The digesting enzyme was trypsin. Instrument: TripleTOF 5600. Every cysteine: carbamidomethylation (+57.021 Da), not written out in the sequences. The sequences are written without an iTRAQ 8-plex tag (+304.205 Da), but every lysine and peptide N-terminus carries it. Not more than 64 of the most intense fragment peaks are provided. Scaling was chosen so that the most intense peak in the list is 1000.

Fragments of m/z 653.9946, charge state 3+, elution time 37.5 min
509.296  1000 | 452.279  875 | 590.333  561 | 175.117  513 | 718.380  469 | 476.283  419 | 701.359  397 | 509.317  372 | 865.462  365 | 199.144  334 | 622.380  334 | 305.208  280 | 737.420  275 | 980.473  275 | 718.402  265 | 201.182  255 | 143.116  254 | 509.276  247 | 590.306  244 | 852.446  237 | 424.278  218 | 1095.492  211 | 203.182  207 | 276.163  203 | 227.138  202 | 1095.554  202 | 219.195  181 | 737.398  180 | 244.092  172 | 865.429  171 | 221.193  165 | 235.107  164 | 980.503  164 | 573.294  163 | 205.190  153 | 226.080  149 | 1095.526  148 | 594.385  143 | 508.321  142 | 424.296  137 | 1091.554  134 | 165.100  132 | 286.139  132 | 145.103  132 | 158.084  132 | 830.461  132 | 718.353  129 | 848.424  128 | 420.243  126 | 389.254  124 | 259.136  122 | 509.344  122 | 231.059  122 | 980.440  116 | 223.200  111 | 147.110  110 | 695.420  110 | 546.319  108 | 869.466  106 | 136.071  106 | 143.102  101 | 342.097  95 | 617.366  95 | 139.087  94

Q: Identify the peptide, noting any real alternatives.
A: FGIDDQDFQNSLTR [almost certain]

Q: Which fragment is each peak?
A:
mz,ion
175.12,y1
231.06,int(DD)
244.09,int(DQ)
259.14,y2-NH3
276.16,y2
286.14,int(GID)
389.25,y3
424.28,a1
452.28,b1
476.28,y4
509.30,b2
573.29,y5-NH3
590.33,y5
594.39,a3
622.38,b3
701.36,y6-NH3
718.38,y6
737.42,b4
848.42,y7-NH3
852.45,b5
865.46,y7
980.47,y8
980.50,b6
1095.53,b7

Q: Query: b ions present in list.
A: b1, b2, b3, b4, b5, b6 and b7.

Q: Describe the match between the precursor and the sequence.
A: Calculation gives m/z 653.9953, hence an error of -1.1 ppm.

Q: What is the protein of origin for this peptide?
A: Phosphatidylinositol 5-phosphate 4-kinase type-2 alpha (PIP4K2A, A0ABI7Y9Z0), residues 105 to 118.

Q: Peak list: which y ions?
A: y1, y2, y3, y4, y5, y6, y7 and y8.